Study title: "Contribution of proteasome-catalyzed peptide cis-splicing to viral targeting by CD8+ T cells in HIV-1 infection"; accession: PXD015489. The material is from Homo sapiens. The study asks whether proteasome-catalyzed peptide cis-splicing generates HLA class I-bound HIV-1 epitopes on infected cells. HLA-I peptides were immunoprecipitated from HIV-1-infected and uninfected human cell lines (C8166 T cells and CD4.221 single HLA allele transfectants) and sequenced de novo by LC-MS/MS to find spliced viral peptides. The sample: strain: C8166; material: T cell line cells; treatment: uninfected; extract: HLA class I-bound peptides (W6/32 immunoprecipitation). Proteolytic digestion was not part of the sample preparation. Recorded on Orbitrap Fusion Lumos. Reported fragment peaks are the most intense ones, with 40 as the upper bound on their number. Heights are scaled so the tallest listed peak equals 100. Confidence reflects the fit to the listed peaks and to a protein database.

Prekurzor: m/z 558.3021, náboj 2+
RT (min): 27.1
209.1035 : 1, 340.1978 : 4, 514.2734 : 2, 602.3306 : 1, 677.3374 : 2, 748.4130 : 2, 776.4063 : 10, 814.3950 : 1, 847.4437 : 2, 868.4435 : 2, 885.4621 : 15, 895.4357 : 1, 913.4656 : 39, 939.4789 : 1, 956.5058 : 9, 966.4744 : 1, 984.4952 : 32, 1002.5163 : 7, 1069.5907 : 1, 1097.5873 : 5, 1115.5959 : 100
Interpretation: KRNDYVHAL (99%)
Modifications: none; Elemental formula: C49H78N16O14; Share of listed intensity explained: 84%; Bond coverage: 5 of 8; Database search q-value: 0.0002; Source protein: Protein arginine N-methyltransferase 1 (PRMT1, Q99873); Position in protein: 276-284; Taxon: Homo sapiens; Measured neutral mass: 1114.590 Da; Residues the ladder does not order: K1-D4
Fragment ions:
209.1035 : 1 = ?, 340.1978 : 4 = y3, 514.2734 : 2 = b4, 602.3306 : 1 = y5, 677.3374 : 2 = b5, 748.4130 : 2 = a6, 776.4063 : 10 = b6, 814.3950 : 1 = ?, 847.4437 : 2 = ?, 868.4435 : 2 = ?, 885.4621 : 15 = ?, 895.4357 : 1 = ?, 913.4656 : 39 = b7, 939.4789 : 1 = ?, 956.5058 : 9 = a8, 966.4744 : 1 = ?, 984.4952 : 32 = b8, 1002.5163 : 7 = ?, 1069.5907 : 1 = ?, 1097.5873 : 5 = ?, 1115.5959 : 100 = prec